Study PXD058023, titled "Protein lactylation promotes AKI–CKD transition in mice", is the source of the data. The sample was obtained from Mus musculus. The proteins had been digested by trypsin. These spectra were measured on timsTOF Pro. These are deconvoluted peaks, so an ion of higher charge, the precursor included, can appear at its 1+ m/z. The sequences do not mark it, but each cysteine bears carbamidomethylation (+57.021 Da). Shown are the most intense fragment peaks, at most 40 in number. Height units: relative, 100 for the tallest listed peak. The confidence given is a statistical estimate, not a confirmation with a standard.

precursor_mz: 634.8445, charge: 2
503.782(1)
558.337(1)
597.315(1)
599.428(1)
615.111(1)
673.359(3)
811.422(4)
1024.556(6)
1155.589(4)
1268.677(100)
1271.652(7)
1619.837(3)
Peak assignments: 558.34 (y5), 673.36 (y6), 1024.56 (y8), 1155.59 (y9), 503.78 (y8-H2O²⁺), 1268.68 (parent)
Possible peptides:
- LMK[+86.0368]HDVNLGR - uncertain, 40%
- none of these - uncertain, 60%
Observed mass: 1267.674 Da